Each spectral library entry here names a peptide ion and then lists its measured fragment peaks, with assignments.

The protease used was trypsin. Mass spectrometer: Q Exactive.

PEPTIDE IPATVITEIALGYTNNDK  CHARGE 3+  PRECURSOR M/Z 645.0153
102.054	0.142 = imm(E)
110.072	0.151
120.081	0.602
129.103	0.572 = y1-H2O
130.065	0.172
130.087	0.131 = y1-NH3
134.987	0.050
136.076	0.723 = imm(Y)
137.944	0.051
141.101	0.060
147.113	0.227 = y1
148.380	0.060
157.134	0.086
159.092	0.546
173.129	0.162
183.113	0.094
183.148	0.070 = a2
187.088	0.079
199.180	0.052
201.123	1.000
212.101	0.093
217.133	0.235
226.118	0.144
229.118	0.152
244.130	0.064 = y2-H2O
252.135	0.085 = PAT-H2O internal
258.123	0.144
261.156	0.494
262.140	0.114 = y2
270.147	0.069 = PAT internal
328.165	0.269
341.220	0.084
346.176	0.257
351.206	0.085
357.173	0.058
359.154	0.070 = y3-NH3
365.219	0.064 = b4-H2O
369.212	0.100 = PATV internal
376.183	0.403 = y3
447.220	0.385
482.299	0.298 = b5
489.249	0.161
490.221	0.108 = y4
518.256	0.481
591.273	0.278 = y5
595.382	0.093 = b6
631.300	0.082
678.415	0.116 = b7-H2O
694.377	0.117
704.332	0.463
712.388	0.090
754.332	0.175 = y6
775.373	0.247
782.928	0.081
807.458	0.113 = b8-H2O
811.360	0.747 = y7
825.474	0.295 = b8
826.467	0.119
924.432	0.141
973.525	0.110
995.496	0.095
1373.628	0.121
Certainty: 0.99

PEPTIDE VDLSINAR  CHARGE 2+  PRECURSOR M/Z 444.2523
101.071	0.053
102.055	0.026
102.567	0.015
110.072	0.088
115.087	0.016
120.081	0.077
129.102	0.185
130.087	0.096
131.118	0.043
136.076	0.075
141.102	0.021
143.118	0.035
147.113	0.142
149.045	0.080
155.081	0.017
155.118	0.018
158.092	0.055 = y1-NH3
167.056	0.259
169.097	0.116
173.128	0.062
175.119	0.145 = y1
183.113	0.056
186.087	0.030
187.108	0.131 = a2
199.181	0.132
200.139	0.023
201.123	0.173
215.103	0.165 = b2
215.138	0.017
223.063	0.023
225.043	0.101
227.174	0.017
229.120	0.026
240.134	0.018
242.150	0.051
244.164	0.059
246.155	0.052 = y2
246.180	0.018
258.144	0.019
268.166	0.020
298.140	0.041 = DLS-H2O internal
313.186	0.028
316.149	0.015 = DLS internal
324.986	0.025
341.019	0.070
342.997	0.082
343.172	0.082 = y3-NH3
347.193	0.019
359.028	1.000
360.197	0.080 = y3
414.271	0.025
418.230	0.028
454.271	0.016
473.285	0.139 = y4
560.316	0.451 = y5
610.086	0.015
626.333	0.021
659.367	0.119
673.399	0.357 = y6
729.314	0.037
788.427	0.353 = y7
829.447	0.018
858.358	0.068
859.348	0.022
Certainty: 0.99